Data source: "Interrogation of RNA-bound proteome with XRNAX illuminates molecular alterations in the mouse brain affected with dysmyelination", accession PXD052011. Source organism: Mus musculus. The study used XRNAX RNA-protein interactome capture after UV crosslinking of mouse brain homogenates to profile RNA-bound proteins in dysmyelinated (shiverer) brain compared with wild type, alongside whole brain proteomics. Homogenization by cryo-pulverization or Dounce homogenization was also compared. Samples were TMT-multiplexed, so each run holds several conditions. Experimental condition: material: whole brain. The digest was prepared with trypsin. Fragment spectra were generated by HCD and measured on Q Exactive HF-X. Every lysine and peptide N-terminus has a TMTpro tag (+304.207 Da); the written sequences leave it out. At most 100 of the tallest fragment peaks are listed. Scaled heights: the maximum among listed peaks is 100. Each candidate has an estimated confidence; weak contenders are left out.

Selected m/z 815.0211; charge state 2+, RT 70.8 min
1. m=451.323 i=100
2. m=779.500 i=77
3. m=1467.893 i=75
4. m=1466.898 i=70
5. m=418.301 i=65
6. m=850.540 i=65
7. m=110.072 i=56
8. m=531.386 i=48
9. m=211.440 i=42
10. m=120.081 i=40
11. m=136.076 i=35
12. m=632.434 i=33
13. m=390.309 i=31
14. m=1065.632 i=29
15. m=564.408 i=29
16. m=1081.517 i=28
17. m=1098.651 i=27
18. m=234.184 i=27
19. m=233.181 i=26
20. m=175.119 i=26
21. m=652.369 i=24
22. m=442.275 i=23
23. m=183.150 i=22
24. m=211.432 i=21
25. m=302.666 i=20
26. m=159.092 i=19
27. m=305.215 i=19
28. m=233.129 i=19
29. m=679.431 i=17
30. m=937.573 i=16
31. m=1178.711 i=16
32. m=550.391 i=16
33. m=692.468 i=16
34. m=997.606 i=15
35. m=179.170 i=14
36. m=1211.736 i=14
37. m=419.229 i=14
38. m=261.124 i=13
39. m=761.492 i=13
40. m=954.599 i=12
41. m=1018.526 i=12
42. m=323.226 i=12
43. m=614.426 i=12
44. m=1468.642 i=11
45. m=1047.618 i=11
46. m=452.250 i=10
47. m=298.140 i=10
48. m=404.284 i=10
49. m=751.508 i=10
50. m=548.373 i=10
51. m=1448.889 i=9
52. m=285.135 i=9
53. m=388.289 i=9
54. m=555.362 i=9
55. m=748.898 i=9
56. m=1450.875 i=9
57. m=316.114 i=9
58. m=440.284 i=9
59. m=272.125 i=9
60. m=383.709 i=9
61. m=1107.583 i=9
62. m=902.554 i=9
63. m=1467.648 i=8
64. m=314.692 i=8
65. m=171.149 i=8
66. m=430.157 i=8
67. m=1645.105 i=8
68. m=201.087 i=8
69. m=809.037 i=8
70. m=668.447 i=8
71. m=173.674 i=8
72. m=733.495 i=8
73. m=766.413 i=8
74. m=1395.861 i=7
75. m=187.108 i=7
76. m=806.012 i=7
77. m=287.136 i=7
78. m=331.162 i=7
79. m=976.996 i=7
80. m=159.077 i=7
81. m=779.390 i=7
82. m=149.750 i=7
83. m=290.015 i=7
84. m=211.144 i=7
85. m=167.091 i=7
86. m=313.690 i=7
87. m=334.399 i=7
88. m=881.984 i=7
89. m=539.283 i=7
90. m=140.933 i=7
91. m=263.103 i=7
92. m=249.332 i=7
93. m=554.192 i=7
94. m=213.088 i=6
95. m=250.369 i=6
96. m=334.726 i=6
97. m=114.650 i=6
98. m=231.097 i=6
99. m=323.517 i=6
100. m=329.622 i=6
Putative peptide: LLTFASQLK (secure)
Modifications: only the fixed ones | Elemental formula: C64[13C]14H131N13[15N]4O19 | Precursor error: +7.3 ppm | Matched intensity: 40% | Bonds covered: 8 of 8 | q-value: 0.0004 | Residues the ladder does not order: none
Interpreted peaks:
y1: 451.323
y2: 564.408
y3: 692.468
y6: 997.606
y7: 1098.651
y8: 1211.736
b1: 418.301
b2: 531.386
b3: 632.434
b4: 779.500
b5: 850.540
b6: 937.573
b7: 1065.632
b8: 1178.711
b3-H2O: 614.426
b4-H2O: 761.492
b7-H2O: 1047.618
a1: 390.309
a4: 751.508
prec-H2O^2: 806.012
internal-ASQ: 287.136
imm F: 120.081
cleaved tag: 305.215
Likely co-fragmented peptide: M[+15.9949]SINAEDVVVGDLVEVK, charge 3, m/z 814.46; its peaks: b2 539.283, y2 550.391, b3 652.369, y3 679.431, b4 766.413, b7 1081.517